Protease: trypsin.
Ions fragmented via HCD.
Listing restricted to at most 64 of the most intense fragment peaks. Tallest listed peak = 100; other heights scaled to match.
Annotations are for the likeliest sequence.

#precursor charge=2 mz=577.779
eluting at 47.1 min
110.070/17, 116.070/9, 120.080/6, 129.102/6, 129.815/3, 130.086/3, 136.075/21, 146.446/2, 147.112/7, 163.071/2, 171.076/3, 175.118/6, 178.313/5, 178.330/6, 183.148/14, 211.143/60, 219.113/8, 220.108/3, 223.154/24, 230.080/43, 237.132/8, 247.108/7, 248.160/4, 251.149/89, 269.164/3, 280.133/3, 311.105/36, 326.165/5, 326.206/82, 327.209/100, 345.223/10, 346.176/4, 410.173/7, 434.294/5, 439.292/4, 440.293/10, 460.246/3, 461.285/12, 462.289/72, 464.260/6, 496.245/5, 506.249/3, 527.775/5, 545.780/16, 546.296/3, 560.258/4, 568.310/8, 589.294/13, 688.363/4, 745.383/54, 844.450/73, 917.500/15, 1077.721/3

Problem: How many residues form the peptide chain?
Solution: Peptide length = 10 residues.

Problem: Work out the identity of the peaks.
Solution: imm. Y 136.075; y1 175.118; b2-CH4SO 247.108; b2 311.105; y3 345.223; b3-CH4SO 346.176; b3 410.173; y4 460.246; y9 2+ 496.245; precursor-CH4SO 2+ 545.780; y5 589.294; y6 688.363; y7 745.383; y8 844.450

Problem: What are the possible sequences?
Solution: YM(+15.99)VGVEDLGR (prob. 99%)